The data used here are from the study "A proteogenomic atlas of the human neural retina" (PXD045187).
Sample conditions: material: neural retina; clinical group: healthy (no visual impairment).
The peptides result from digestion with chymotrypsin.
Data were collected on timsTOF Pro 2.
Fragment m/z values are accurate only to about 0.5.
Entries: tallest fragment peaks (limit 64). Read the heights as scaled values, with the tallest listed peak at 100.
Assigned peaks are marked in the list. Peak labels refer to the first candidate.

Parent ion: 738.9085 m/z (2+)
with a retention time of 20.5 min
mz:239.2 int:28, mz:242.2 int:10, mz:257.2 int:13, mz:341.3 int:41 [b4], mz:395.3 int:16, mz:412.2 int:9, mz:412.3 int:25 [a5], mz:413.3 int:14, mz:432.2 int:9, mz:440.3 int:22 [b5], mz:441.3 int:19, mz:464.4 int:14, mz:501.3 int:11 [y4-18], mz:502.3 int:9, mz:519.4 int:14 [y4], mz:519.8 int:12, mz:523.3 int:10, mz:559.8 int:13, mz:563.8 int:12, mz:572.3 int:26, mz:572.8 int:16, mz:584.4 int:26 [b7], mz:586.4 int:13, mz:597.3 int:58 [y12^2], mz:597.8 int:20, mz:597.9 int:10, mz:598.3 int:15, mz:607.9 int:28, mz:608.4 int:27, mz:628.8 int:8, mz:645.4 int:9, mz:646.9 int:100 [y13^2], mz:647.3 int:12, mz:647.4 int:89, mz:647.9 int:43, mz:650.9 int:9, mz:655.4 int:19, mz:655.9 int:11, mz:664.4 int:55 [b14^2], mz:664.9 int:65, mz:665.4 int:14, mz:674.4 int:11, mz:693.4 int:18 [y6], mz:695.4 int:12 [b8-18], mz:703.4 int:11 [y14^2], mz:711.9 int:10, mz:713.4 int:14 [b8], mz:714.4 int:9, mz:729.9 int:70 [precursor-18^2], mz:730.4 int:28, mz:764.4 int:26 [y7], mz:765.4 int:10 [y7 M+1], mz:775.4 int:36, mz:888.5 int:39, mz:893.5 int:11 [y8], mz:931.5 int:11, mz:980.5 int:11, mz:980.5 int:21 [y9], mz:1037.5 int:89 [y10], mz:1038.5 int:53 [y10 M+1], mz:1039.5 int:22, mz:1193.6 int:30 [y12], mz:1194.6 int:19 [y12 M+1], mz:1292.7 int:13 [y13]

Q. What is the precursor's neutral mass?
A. 1475.802 Da, found by subtracting 1.00728 from the m/z and multiplying the difference by 2.

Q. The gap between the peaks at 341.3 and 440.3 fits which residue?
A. The match is valine (V): gap 99.0, residue mass 99.1.

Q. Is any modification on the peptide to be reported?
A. None to report.

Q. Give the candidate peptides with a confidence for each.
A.
1. ALVGVGSEASSKKLM, probability 99%